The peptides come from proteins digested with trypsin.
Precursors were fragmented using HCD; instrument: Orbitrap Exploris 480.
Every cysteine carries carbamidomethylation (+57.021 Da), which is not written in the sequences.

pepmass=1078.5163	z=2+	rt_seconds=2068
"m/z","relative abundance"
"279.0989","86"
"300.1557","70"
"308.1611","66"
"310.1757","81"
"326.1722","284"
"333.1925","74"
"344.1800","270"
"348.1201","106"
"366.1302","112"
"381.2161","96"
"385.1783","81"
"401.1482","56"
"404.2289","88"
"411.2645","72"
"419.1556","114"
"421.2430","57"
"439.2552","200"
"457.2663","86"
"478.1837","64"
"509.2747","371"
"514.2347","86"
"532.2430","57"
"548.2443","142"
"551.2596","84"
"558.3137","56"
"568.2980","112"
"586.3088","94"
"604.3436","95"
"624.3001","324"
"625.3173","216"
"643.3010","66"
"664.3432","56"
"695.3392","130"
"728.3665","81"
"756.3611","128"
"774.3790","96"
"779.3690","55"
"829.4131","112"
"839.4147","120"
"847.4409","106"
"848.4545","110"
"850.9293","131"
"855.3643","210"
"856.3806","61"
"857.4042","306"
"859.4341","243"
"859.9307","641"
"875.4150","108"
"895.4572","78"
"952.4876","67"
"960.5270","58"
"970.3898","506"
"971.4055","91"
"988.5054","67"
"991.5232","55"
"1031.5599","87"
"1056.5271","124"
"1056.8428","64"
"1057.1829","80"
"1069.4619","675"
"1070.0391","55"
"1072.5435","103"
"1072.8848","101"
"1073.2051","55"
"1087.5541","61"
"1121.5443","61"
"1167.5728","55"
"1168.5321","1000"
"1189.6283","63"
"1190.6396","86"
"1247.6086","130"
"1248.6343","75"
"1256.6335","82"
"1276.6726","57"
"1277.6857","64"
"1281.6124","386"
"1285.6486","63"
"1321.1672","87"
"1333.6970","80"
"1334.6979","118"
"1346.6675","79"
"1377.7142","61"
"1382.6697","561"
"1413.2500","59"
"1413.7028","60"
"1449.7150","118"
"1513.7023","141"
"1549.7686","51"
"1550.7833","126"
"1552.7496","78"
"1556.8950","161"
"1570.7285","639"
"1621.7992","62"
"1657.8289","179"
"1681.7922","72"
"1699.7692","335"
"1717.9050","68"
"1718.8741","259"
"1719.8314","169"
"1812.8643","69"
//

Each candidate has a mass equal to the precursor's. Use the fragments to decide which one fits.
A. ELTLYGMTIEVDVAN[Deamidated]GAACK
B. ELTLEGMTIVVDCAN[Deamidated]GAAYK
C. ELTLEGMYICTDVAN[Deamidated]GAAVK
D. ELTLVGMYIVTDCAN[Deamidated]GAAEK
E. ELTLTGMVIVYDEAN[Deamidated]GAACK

Select B (ELTLEGMTIVVDCAN[Deamidated]GAAYK).

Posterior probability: 0.99
Peak labels:
310.1757  y2
381.2161  y3
509.2747  y5
624.3001  y6
695.3392  y7
855.3643  y8
970.3898  y9
1069.4619  y10
1168.5321  y11
1281.6124  y12
1382.6697  y13
1513.7023  y14
1570.7285  y15
1699.7692  y16
1812.8643  y17
344.1800  b3
457.2663  b4
586.3088  b5
774.3790  b7
875.4150  b8
988.5054  b9
1087.5541  b10
326.1722  b3-H2O
439.2552  b4-H2O
568.2980  b5-H2O
625.3173  b6-H2O
756.3611  b7-H2O
857.4042  b8-H2O
558.3137  a5
300.1557  int. LEG